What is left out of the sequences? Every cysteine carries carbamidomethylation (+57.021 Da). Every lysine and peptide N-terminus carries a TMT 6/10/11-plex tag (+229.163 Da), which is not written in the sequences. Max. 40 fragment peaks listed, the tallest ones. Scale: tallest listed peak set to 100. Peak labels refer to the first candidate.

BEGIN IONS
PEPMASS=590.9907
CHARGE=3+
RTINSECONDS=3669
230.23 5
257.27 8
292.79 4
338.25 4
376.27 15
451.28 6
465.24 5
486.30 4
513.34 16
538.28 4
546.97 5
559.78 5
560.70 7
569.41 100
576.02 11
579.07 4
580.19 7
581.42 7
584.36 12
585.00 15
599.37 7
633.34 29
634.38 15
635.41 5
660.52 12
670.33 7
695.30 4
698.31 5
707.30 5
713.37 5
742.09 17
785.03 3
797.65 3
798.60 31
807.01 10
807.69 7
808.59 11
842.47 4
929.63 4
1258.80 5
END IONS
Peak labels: 376.27 [y1], 513.34 [y2], 257.27 [y2²⁺], 584.36 [y3], 292.79 [y3²⁺], 713.37 [y4], 842.47 [y5], 707.30 [y10²⁺], 486.30 [b2], 599.37 [b3], 670.33 [b4], 798.60 [b5], 929.63 [b6], 465.24 [b6²⁺], 695.30 [y4-H2O], 581.42 [b3-H2O], 585.00 [precursor-H2O³⁺]
Putative peptide: QQIAQMEEAHK
P(correct): 0.99
Modified residues: only the fixed ones
Formula: C70[13C]8H129N19[15N]2O23S
Theoretical neutral mass: 1769.9500 Da
Mass error: +0.2 ppm
Protein's organism: Paratrimastix pyriformis
Stretches of unproven order: none

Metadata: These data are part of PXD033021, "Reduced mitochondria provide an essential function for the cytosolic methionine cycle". The sample material stems from Paratrimastix pyriformis. Experimental condition: material: cells; tmt channels: differential centrifugation subcellular fractions (LOPIT). Peptides were generated by digestion with trypsin. Acquired on Orbitrap Fusion with CID. Fragment masses are of low resolution, good to about 0.5 m/z.